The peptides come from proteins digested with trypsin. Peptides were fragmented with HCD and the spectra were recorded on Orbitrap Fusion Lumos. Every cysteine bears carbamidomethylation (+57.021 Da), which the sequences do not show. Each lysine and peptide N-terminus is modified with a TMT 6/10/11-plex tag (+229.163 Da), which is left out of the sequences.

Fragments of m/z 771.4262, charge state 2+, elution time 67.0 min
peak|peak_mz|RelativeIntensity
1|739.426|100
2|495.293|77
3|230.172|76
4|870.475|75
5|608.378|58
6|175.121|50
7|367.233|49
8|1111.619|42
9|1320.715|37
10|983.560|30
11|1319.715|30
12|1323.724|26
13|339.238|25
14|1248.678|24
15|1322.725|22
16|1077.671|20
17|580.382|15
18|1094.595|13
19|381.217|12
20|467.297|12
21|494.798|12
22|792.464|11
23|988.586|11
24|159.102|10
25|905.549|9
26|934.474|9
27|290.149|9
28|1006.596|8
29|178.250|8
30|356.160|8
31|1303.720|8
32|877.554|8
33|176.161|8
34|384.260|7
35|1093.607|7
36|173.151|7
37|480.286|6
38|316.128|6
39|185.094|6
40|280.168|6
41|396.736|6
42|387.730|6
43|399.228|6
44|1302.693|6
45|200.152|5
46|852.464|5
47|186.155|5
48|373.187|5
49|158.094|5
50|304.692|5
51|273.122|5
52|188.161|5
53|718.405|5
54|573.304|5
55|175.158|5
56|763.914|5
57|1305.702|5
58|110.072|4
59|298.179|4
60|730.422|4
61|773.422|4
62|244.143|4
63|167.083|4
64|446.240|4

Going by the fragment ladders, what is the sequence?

Taking the precursor at m/z 771.4262 with its charge of 2+, we get a neutral mass of 1540.838 Da.

We read the y series from the C-terminus, starting from water plus a proton (19.018):
y1 175.121: +156.103 = R
y2 290.149: +115.028 = D
y ion 934.474: +644.325 = a gap of unknown composition
Mass difference, last y ion to MH+: 607.37 = a gap of unknown composition

b fragments, read from the N-terminus, starting with one proton (1.007):
b1 367.233: +366.226 = H with the terminal +229.16
b2 495.293: +128.060 = Q
b3 608.378: +113.085 = L/I
b5 792.464: +184.086 = possibly P + S (order not shown)
b6 905.549: +113.085 = L/I
b7 1006.596: +101.047 = T

Joining the ladders at b 1006.596 and y 290.149: 246.11 = possibly M(+15.99) + V (order not shown)

From these steps alone: HQL(184.086 Da)LT(246.11 Da)DR. L = Leu or Ile.

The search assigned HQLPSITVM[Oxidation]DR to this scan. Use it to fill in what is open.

184.086 Da is PS, whose residues add up to 184.085.
246.11 Da is VM[Oxidation], whose residues add up to 246.104.
Total: 1540.823 Da calculated, 1540.838 Da from the precursor.

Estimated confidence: secure
What each peak is: 739.43 precursor-CH4SO(2+), 495.29 b2, 230.17 whole tag, 870.48 y8-CH4SO, 608.38 b3, 175.12 y1, 367.23 b1, 1111.62 y10-CH4SO, 983.56 y9-CH4SO, 339.24 a1, 580.38 a3, 467.30 a2, 494.80 b7-H2O(2+), 792.46 b5, 988.59 b7-H2O, 905.55 b6, 934.47 y8, 290.15 y2, 1006.60 b7, 877.55 a6, 280.17 internal LPS-H2O, 396.74 b5(2+), 387.73 b5-H2O(2+), 399.23 internal PSIT, 373.19 y3-CH4SO, 158.09 y1-NH3, 273.12 y2-NH3, 573.30 y5-CH4SO, 110.07 immonium H, 298.18 internal LPS, 773.42 y7-CH4SO